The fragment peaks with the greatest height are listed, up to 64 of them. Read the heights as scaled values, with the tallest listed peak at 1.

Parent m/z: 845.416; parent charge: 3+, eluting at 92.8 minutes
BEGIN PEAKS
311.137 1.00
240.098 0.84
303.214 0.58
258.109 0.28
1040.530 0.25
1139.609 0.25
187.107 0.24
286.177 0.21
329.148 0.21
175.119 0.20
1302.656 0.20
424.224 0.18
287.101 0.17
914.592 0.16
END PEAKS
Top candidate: EQAIINGDIDYYVGTYSITDKR 85%; or none of these 15%
Theoretical neutral mass: 2533.2336 Da | Matched intensity: 83% | Bonds covered: 6 of 21 | Precursor neutral mass: 2533.226 Da
Assigned peaks: {"175.12": "y1", "240.10": "b2-H2O", "258.11": "b2", "287.10": "int NGD", "303.21": "y2", "311.14": "b3-H2O", "329.15": "b3", "424.22": "b4-H2O", "1040.53": "y9", "1139.61": "y10"}

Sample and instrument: organism=Microbacterium sp. LEw-1055. Recorded for this sample: strain: Viu22. Digestion protease: trypsin. What were the spectra measured on? Q Exactive HF.